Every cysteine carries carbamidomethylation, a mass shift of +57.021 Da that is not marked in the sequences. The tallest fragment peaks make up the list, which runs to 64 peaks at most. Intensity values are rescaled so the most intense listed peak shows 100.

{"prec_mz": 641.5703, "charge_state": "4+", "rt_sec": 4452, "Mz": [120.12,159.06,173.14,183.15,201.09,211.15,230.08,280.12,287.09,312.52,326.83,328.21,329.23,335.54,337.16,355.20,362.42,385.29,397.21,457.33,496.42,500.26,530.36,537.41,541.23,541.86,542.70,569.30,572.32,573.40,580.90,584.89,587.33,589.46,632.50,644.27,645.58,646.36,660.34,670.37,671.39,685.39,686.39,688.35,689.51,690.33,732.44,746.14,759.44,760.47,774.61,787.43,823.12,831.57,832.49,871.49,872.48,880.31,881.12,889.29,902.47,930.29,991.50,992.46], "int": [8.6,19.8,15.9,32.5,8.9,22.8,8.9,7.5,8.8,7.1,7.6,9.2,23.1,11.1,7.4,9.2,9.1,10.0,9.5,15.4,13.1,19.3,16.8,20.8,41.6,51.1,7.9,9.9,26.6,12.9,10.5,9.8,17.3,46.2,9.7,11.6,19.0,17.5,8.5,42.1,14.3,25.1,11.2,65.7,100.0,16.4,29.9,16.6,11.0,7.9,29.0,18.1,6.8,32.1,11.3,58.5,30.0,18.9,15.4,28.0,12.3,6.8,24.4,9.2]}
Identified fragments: 689.51 -> y11++ | 688.35 -> b6+ | 589.46 -> y9++ | 670.37 -> b6-H2O+ | 831.57 -> y7+ or y14++ | 732.44 -> y6+ | 774.61 -> y13++ | 889.29 -> y15++ | 991.50 -> y8+ | 537.41 -> b10++ | 159.06 -> imm(W) | 500.26 -> b4+ | 787.43 -> b7+ | 587.33 -> b5+ | 530.36 -> y4+ | 746.14 -> y12++ | 671.39 -> b6-H2O+ 13C | 496.42 -> y8++ | 902.47 -> b8+ | 759.44 -> a7+ | 385.29 -> b3+ | 569.30 -> b5-H2O+ | 584.89 -> b11-H2O++ | 992.46 -> y8+ 13C
Possible sequences: {"VREDSTVDNGLSLWCVSDNLRK": 0.99}
Mods: only the fixed ones; Formula: C107H175N33O38S; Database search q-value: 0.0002; Observed mass: 2562.252 Da; Residues the ladder does not order: V1-E3, S12-L13, C15-V16, S17-D18, N19-K22

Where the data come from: The study covers Rhizobium sp. Leaf68 and Sphingomonas sp. Leaf257. Cell pellets lysed in urea with sonication, reduced, alkylated, trypsin digested, C18 desalted; analysed by nanoUPLC on Orbitrap Fusion Tribrid, 3% ACN/0.1% FA resolubilization. The protease here was trypsin. Setup: Orbitrap Fusion, HCD. Fragment tolerance: 0.5 m/z.